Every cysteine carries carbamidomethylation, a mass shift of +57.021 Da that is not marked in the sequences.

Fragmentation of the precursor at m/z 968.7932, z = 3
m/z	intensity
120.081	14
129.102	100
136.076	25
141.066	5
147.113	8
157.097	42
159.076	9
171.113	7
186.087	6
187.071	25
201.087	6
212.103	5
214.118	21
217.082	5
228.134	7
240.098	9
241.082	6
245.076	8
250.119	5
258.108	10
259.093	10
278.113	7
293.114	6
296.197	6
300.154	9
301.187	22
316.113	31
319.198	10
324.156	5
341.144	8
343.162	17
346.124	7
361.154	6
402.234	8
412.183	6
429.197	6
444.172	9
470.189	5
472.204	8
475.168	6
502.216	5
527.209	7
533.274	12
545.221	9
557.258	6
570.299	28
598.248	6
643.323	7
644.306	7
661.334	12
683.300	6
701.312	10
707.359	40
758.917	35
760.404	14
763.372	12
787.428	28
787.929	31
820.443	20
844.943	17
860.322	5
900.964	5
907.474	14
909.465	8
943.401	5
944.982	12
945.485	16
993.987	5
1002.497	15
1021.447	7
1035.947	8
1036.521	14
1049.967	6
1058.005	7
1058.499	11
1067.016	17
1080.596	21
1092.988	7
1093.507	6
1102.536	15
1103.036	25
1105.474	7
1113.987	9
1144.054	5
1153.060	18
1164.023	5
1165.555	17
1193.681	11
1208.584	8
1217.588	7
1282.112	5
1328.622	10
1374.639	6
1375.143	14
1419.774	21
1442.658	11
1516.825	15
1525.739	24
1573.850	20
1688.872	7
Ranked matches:
- [Carbamyl]-IGEEQTAEDAEDGPPELLFIHGGHTAK (prob. 85%)
Monoisotopic mass: 2903.3573 Da | Precursor mass error: +0.1 ppm | Matched intensity: 68% | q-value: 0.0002
Identified fragments: Imm-F = 120.081, a1 = 129.102, y1 = 147.113, b1 = 157.097, int(GE-CO) = 159.076, int(GE) = 187.071, int(AE) = 201.087, b2 = 214.118, int(ED-CO) = 217.082, int(EQ-H2O) = 240.098, int(EE-H2O) = 241.082, int(ED) = 245.076, int(EQ) = 258.108, int(EE) = 259.093, y3-H2O = 301.187, int(GEE) = 316.113, y3 = 319.198, int(PPE) = 324.156, b3 = 343.162, int(GEEQ) = 444.172, b4 = 472.204, y6 = 570.299, b6-H2O = 683.300, b6 = 701.312, y7 = 707.359, y14^2 = 758.917, y15^2 = 787.428, y15^2 iso1 = 787.929, y8 = 820.443, y16^2 = 844.943, y17^2 = 909.465, y18^2 = 944.982, y18^2 iso1 = 945.485, y19-NH3^2 = 993.987, y19^2 = 1002.497, y20-H2O^2 = 1058.005, y20-NH3^2 = 1058.499, y20^2 = 1067.016, y10 = 1080.596, y21^2 = 1102.536, y21^2 iso1 = 1103.036, y22-H2O^2 = 1144.054, y22^2 = 1153.060, y11 = 1193.681, y23-NH3^2 = 1208.584, y26^2 = 1374.639, y26^2 iso1 = 1375.143, y13 = 1419.774, y14 = 1516.825, y15 = 1573.850, y16 = 1688.872

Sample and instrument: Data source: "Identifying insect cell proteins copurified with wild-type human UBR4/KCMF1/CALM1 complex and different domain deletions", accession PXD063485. The analysed material came from Trichoplusia ni. Conditions of this sample: strain: High Five cells; material: purified recombinant human UBR4/KCMF1/CALM1 complex with copurified insect proteins; extract: HisTrap affinity and size-exclusion purification. The peptides come from proteins digested with trypsin. Measured on Orbitrap Exploris 480 (HCD).